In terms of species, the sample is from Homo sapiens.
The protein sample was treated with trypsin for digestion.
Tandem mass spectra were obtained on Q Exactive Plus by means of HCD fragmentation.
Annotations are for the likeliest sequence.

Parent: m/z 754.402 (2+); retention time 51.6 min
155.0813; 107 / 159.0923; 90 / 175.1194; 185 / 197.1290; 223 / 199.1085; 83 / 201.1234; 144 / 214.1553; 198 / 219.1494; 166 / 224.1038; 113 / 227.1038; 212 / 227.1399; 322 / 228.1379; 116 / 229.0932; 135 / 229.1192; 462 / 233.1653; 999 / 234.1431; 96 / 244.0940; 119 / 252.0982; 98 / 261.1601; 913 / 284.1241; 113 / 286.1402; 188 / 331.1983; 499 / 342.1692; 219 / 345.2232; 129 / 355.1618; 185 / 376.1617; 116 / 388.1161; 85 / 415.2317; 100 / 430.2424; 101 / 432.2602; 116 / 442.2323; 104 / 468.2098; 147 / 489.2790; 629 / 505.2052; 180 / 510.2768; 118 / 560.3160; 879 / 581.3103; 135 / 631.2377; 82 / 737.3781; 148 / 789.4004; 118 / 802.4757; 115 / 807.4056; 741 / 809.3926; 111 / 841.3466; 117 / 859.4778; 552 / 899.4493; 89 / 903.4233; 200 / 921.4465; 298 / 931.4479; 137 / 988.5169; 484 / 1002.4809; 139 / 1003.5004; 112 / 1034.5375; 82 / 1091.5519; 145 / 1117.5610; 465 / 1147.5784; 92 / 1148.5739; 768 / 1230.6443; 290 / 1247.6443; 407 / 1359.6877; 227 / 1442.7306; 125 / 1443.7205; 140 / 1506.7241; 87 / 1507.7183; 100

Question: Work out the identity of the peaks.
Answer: 233.1653 (a2), 261.1601 (b2), 1148.5739 (y11), 807.4056 (y7), 1247.6443 (y12), 921.4465 (y8), 1091.5519 (y10), 581.3103 (y5), 510.2768 (y4), 789.4004 (y7-H2O), 1034.5375 (y9)

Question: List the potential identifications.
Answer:
1) IFVGGLNPEATEEK(+4) (99%)

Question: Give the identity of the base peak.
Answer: m/z 233.1653 is labelled a2, which refers to the first 2 residues (IF), charge 1+, minus CO.

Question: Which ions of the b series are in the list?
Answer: b2.